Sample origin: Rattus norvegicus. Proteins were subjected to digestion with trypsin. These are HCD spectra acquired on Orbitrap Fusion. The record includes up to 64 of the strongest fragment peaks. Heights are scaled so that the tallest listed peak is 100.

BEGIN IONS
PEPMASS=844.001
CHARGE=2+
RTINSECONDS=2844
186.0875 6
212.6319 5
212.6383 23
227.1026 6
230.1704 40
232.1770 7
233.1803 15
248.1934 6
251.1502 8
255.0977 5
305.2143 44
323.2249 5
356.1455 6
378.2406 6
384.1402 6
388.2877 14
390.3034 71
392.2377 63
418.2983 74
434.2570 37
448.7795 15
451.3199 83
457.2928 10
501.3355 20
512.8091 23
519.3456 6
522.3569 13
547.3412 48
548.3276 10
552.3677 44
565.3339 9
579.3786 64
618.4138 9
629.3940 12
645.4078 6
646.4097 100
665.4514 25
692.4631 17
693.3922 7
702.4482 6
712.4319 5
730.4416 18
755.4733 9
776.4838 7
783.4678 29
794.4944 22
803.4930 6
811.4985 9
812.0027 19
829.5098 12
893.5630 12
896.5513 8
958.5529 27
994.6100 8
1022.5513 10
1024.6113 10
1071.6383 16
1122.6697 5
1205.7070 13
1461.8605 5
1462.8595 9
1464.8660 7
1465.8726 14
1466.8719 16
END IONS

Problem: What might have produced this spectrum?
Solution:
* [TMTpro]-IM[Oxidation]QTVEITK[TMTpro], probability 0.99

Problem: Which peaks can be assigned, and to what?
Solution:
intact tag 305.21
a1 390.30
b1 418.30
y1 451.32
b2-CH4SO 501.34
y2 552.37
b2 565.33
b3-CH4SO 629.39
y3 665.45
b3 693.39
b4-CH4SO 730.44
y4-H2O 776.48
y4 794.49
p-CH4SO^2 812.00
b5-CH4SO 829.51
y5 893.56
b6-CH4SO 958.55
y6 994.61
b6 1022.55
b7-CH4SO 1071.64
y7 1122.67
y8-CH4SO 1205.71

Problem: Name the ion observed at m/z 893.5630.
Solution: The ion y5 accounts for m/z 893.5630: the last 5 residues (VEITK), charge 1+.

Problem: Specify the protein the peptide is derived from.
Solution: Septin-4 (Septin4, A0A096MJN4), residues 163 to 171.